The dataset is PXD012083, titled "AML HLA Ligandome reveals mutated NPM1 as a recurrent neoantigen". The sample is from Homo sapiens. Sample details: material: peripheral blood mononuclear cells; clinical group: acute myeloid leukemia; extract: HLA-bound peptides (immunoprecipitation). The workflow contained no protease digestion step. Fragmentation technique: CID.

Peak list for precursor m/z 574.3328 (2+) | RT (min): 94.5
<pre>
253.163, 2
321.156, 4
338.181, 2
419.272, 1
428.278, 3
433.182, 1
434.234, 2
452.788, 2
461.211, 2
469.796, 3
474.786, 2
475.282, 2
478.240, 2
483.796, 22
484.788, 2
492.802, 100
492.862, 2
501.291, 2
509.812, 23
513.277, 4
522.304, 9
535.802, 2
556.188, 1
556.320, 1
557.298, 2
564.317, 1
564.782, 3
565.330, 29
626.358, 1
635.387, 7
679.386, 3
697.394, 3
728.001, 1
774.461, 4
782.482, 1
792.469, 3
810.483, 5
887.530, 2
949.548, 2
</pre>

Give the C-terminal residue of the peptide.
Tyrosine, written Y.

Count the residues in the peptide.
The peptide has 9 residues.

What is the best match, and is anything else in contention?
ENLRIALRY - 99%

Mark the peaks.
338.181 = y2, 522.304 = y4, 635.387 = y5, 452.788 = y7++, 509.812 = y8++, 513.277 = b4, 626.358 = b5, 697.394 = b6, 810.483 = b7, 483.796 = b8++, 321.156 = y2-NH3, 434.234 = y3-NH3, 774.461 = y6-NH3, 887.530 = y7-NH3, 501.291 = y8-NH3++, 679.386 = b6-H2O, 792.469 = b7-H2O, 949.548 = b8-NH3, 474.786 = b8-H2O++, 475.282 = b8-NH3++, 782.482 = a7, 565.330 = prec-H2O++

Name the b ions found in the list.
b4, b5, b6, b7 and b8.